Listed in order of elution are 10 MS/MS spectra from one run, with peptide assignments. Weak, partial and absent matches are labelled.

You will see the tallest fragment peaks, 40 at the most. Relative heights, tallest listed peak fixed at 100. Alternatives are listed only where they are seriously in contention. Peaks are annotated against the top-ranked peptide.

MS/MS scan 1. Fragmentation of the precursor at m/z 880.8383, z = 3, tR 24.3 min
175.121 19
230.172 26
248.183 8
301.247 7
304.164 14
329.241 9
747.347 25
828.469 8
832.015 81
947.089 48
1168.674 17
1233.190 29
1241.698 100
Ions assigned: y1 at 175.12 | y2 at 304.16 | y5 at 747.35 | b1 at 329.24 | b10^2 at 947.09 | b13^2 at 1168.67 | b14^2 at 1233.19 | a1 at 301.25 | whole tag at 230.17
Best hit: (+229.16)-VLEQHK(+229.16)LNK(+229.16)DQWEER with an M+1 precursor (confidence 80%)
Observed mass: 2639.493 Da (M+1 peak)

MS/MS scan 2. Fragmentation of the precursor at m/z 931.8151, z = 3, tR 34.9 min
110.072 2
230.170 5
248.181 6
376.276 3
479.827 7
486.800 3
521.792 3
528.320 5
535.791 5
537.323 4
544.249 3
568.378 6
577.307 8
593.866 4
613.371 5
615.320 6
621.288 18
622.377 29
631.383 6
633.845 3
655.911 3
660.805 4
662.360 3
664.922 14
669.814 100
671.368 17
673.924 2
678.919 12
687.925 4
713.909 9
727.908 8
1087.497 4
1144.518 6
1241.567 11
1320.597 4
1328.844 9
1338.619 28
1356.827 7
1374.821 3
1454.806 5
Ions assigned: y6 at 615.32 | y10 at 1087.50 | y10^2 at 544.25 | y11 at 1144.52 | y12 at 1241.57 | y12^2 at 621.29 | y13 at 1338.62 | y13^2 at 669.81 | b7^2 at 535.79 | b10^2 at 671.37 | b11 at 1454.81 | b11^2 at 727.91 | y13-H2O at 1320.60 | y13-H2O^2 at 660.81 | b3-H3PO4 at 568.38 | b7-H3PO4^2 at 486.80 | b8-H3PO4^2 at 537.32 | b8-H2O^2 at 577.31 | b9-H3PO4^2 at 593.87 | b9-H2O^2 at 633.85 | b10-H3PO4^2 at 622.38 | b10-H2O^2 at 662.36 | b11-H3PO4 at 1356.83 | b11-H3PO4^2 at 678.92 | immonium H at 110.07 | whole tag at 230.17
Best hit: (+229.16)-RLS(+79.97)GPLHTLGIPPGPNC(+57.02)TPAQGSR with an M+1 precursor (confidence 90%)
Chemical formula: C114[13C]4H196N36[15N]O37PS
Theoretical neutral mass: 2791.4156 Da
Observed mass: 2792.423 Da (M+1 peak)

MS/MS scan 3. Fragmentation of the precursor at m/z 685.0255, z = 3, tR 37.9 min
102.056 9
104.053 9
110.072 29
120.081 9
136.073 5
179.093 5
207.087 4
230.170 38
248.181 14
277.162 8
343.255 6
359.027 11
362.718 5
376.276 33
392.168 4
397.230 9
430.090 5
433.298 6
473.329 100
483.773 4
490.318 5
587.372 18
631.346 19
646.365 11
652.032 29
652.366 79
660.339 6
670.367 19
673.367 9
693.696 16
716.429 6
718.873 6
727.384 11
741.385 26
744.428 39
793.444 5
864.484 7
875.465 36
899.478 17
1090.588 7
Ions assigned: y1 at 376.28 | y2 at 473.33 | y3 at 587.37 | y4^2 at 362.72 | b1 at 343.26 | b4 at 631.35 | b5 at 744.43 | b6 at 875.47 | y5-H3PO4^2 at 397.23 | y6-H3PO4 at 864.48 | a5 at 716.43 | immonium M at 104.05 | immonium H at 110.07 | whole tag at 230.17
Best hit: (+229.16)-LC(+57.02)AGIMITAS(+79.97)HNPK(+229.16) with an M+2 precursor (confidence 95%)
Chemical formula: C80[13C]8H150N21[15N]2O26PS2
Theoretical neutral mass: 2050.0510 Da
Observed mass: 2052.055 Da (M+2 peak)

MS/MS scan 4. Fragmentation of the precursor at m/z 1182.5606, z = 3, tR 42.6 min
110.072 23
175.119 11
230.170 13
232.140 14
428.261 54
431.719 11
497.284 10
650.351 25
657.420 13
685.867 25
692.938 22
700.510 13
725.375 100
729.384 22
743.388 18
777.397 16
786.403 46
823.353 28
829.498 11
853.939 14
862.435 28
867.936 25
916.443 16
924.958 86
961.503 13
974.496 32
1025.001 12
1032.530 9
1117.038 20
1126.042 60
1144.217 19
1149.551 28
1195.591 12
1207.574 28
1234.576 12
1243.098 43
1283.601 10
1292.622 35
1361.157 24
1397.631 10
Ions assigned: y1 at 175.12 | y2 at 232.14 | y4 at 428.26 | y7 at 823.35 | b9^2 at 650.35 | b10^2 at 685.87 | b11^2 at 729.38 | b12^2 at 786.40 | b13^2 at 867.94 | b14^2 at 924.96 | b15^2 at 974.50 | b18^2 at 1126.04 | b19^2 at 1207.57 | b20^2 at 1243.10 | b21^2 at 1292.62 | b22^2 at 1361.16 | y5-H3PO4 at 497.28 | y7-H3PO4 at 725.38 | y8-H3PO4 at 862.44 | y8-H3PO4^2 at 431.72 | y9-H3PO4 at 961.50 | y10-H3PO4 at 1032.53 | y11-H3PO4 at 1195.59 | b12-H2O^2 at 777.40 | b14-NH3^2 at 916.44 | b18-H2O^2 at 1117.04 | b20-NH3^2 at 1234.58 | immonium H at 110.07 | whole tag at 230.17
Best hit: (+229.16)-ERPISMINEASNYNVTSDYAVHPMS(+79.97)PVGR with an M+2 precursor (confidence 99%)
Chemical formula: C146[13C]4H237N41[15N]O51PS2
Theoretical neutral mass: 3542.6526 Da
Observed mass: 3544.660 Da (M+2 peak)

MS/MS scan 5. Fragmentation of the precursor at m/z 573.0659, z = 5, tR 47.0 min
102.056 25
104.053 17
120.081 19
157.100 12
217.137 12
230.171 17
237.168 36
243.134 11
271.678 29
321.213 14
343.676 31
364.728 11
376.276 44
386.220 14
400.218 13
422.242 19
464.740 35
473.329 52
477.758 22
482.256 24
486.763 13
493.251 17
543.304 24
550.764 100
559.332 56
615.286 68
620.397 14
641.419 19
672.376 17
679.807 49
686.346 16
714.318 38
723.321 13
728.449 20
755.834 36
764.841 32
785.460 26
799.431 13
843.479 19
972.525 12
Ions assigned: y1 at 376.28 | y2 at 473.33 | y2^2 at 237.17 | b2 at 482.26 | b4 at 686.35 | b4^2 at 343.68 | b5 at 799.43 | b5^2 at 400.22 | b6^2 at 464.74 | b7^2 at 493.25 | b8^2 at 550.76 | b9^2 at 615.29 | b10^2 at 679.81 | b11^2 at 723.32 | y3-H3PO4^2 at 271.68 | y4-H3PO4 at 641.42 | y4-H3PO4^2 at 321.21 | y5-H3PO4 at 728.45 | y5-H3PO4^2 at 364.73 | y6-H3PO4 at 843.48 | y6-H3PO4^2 at 422.24 | y7-H3PO4 at 972.53 | y7-H3PO4^2 at 486.76 | y8-H3PO4^2 at 543.30 | b11-H2O^2 at 714.32 | b12-H2O^2 at 764.84 | int(LE) at 243.13 | immonium E at 102.06 | immonium M at 104.05 | immonium F at 120.08 | whole tag at 230.17
Best hit: (+229.16)-DHFGLEGDEESTMLEDSVS(+79.97)PK(+229.16) with an M+1 precursor (confidence 99%)
Chemical formula: C113[13C]8H189N26[15N]2O47PS
Theoretical neutral mass: 2859.2927 Da
Observed mass: 2860.293 Da (M+1 peak)

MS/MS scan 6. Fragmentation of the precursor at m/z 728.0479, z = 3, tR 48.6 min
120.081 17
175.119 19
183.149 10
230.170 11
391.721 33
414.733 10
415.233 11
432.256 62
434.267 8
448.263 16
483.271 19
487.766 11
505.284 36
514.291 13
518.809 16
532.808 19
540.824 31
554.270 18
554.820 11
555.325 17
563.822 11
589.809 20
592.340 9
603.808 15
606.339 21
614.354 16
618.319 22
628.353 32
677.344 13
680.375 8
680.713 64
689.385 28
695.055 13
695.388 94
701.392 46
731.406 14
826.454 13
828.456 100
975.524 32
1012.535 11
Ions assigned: y1 at 175.12 | y4 at 432.26 | y6 at 618.32 | y7 at 731.41 | y8 at 828.46 | y8^2 at 414.73 | y9 at 975.52 | b7^2 at 554.27 | b8^2 at 603.81 | b9^2 at 677.34 | y4-NH3 at 415.23 | b5-H3PO4^2 at 391.72 | b6-H3PO4^2 at 448.26 | b7-H3PO4^2 at 505.28 | b8-H3PO4^2 at 554.82 | b9-H3PO4^2 at 628.35 | b13-H3PO4^2 at 826.45 | p-H3PO4^3 at 695.06 | immonium F at 120.08 | whole tag at 230.17 | b8-H3PO4^2 isotope at 555.33 | p-H3PO4^3 isotope at 695.39
Best hit: (+229.16)-ERPTS(+79.97)LNVFPLADGTVR with an M+1 precursor (confidence 80%); alternatively (+229.16)-ERPT(+79.97)SLNVFPLADGTVR with an M+1 precursor (confidence 20%)
Observed mass: 2181.122 Da (M+1 peak)

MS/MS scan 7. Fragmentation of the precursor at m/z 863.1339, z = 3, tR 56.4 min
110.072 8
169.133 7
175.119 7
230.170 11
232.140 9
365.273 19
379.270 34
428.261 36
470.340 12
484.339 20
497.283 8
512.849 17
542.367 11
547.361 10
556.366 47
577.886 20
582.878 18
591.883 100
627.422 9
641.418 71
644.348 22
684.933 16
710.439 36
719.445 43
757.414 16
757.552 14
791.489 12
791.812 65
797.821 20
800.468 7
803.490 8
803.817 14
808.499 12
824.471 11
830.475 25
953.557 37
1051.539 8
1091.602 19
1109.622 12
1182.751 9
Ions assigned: y1 at 175.12 | y2 at 232.14 | y4 at 428.26 | y9 at 1051.54 | b3^2 at 379.27 | b5^2 at 484.34 | b6^2 at 512.85 | b7^2 at 556.37 | b8 at 1182.75 | b8^2 at 591.88 | b9^2 at 641.42 | b10^2 at 684.93 | y5-H3PO4 at 497.28 | y6-H3PO4 at 644.35 | y9-H3PO4 at 953.56 | b2-NH3 at 627.42 | b7-H2O^2 at 547.36 | b8-H2O^2 at 582.88 | b11-H3PO4^2 at 719.45 | whole tag at 230.17
Best hit: (+229.16)-K(+229.16)GLPLGSAVSS(+79.97)PVLFS(+79.97)PVGR with an M+1 precursor (confidence 98%)
Chemical formula: C106[13C]8H192N26[15N]2O35P2
Theoretical neutral mass: 2585.3789 Da
Observed mass: 2586.380 Da (M+1 peak)

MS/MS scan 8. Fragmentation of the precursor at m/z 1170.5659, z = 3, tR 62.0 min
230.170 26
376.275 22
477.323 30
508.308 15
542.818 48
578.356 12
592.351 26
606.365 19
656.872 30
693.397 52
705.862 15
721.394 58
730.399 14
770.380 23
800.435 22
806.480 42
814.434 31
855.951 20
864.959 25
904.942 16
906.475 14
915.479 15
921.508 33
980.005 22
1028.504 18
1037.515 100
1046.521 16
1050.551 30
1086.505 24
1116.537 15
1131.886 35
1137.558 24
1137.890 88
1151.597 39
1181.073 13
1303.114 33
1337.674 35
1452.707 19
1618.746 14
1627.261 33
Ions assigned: y1 at 376.28 | y2 at 477.32 | y3 at 606.37 | y4 at 693.40 | y5 at 806.48 | y6 at 921.51 | y7 at 1050.55 | y8 at 1151.60 | y9 at 1337.67 | y10 at 1452.71 | b5^2 at 508.31 | b8^2 at 705.86 | b9^2 at 770.38 | b14^2 at 1086.51 | b6-H3PO4^2 at 542.82 | b7-H3PO4^2 at 592.35 | b8-H3PO4^2 at 656.87 | b9-H3PO4^2 at 721.39 | b10-H3PO4^2 at 814.43 | b11-H3PO4^2 at 864.96 | b11-H2O^2 at 904.94 | b12-H3PO4^2 at 915.48 | b13-H3PO4^2 at 980.01 | b14-H3PO4^2 at 1037.52 | b16-H3PO4^2 at 1181.07 | b18-H3PO4^2 at 1303.11 | whole tag at 230.17
Best hit: (+229.16)-GAWK(+229.16)NS(+79.97)VEEWTTEDWTEDLSETK(+229.16) with an M+1 precursor (confidence 99%)
Chemical formula: C144[13C]12H234N32[15N]3O54P
Theoretical neutral mass: 3507.6692 Da
Observed mass: 3508.676 Da (M+1 peak)

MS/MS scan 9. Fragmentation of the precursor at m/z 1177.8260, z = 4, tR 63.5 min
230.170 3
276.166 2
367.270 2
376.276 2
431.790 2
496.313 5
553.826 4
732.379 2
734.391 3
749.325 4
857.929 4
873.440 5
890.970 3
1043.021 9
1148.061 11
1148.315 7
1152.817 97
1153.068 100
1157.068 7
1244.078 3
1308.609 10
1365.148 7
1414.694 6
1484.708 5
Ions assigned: y1 at 376.28 | y2^2 at 367.27 | y3^2 at 431.79 | y4^2 at 496.31 | y5^2 at 553.83 | b4 at 732.38 | b13^2 at 857.93 | b16^2 at 1043.02 | b21^2 at 1308.61 | b22^2 at 1365.15 | b23^2 at 1414.69 | y8-H3PO4^2 at 734.39 | y11-H3PO4^2 at 890.97 | whole tag at 230.17
Best hit: (+229.16)-EMLETGPEAERLEQLESGEEELVLAEYES(+79.97)DEEK(+229.16)K(+229.16) with an M+2 precursor (confidence 85%); alternatively (+229.16)-EMLETGPEAERLEQLESGEEELVLAEY(+79.97)ESDEEK(+229.16)K(+229.16) with an M+2 precursor (confidence 5%)
Chemical formula: C190[13C]12H325N43[15N]3O77PS
Theoretical neutral mass: 4705.2702 Da
Observed mass: 4707.275 Da (M+2 peak)

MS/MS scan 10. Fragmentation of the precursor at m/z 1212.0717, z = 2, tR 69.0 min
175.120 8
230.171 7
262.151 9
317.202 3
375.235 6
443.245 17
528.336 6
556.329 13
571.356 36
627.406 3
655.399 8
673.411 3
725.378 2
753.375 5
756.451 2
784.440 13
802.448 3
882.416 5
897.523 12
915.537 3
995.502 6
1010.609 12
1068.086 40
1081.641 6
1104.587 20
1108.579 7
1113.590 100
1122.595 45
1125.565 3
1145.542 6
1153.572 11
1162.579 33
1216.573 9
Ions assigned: y1 at 175.12 | y2 at 262.15 | y3 at 375.24 | y5 at 571.36 | b1 at 317.20 | b5 at 753.38 | b6 at 882.42 | b7 at 995.50 | b8 at 1108.58 | y12-H3PO4 at 1145.54 | y13-H3PO4 at 1216.57 | b3-H3PO4 at 443.25 | b4-H3PO4 at 556.33 | b5-H3PO4 at 655.40 | b6-H3PO4 at 784.44 | b7-H3PO4 at 897.52 | b8-H3PO4 at 1010.61 | b9-H3PO4 at 1081.64 | a5 at 725.38 | p-H3PO4^2 at 1162.58 | whole tag at 230.17
Best hit: (+229.16)-SGS(+79.97)IVELIAGGGSSC(+57.02)S(+79.97)PVLSR with an M+1 precursor (confidence 80%); alternatively (+229.16)-SGS(+79.97)IVELIAGGGSS(+79.97)C(+57.02)SPVLSR with an M+1 precursor (confidence 10%); alternatively (+229.16)-SGS(+79.97)IVELIAGGGS(+79.97)SC(+57.02)SPVLSR with an M+1 precursor (confidence 5%)
Observed mass: 2422.129 Da (M+1 peak)

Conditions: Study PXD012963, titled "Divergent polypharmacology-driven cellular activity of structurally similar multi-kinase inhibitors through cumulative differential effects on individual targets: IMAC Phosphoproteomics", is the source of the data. The analysed material came from Homo sapiens. Experimental condition: strain: NCI-H1155; material: cells; health: lung cancer cell line; dose: 1 µM; time: 3 h; extract: IMAC phosphopeptide enrichment; tmt channels: DMSO vehicle, foretinib, cabozantinib (duplicates each). Enzyme: trypsin. Spectra from Q Exactive.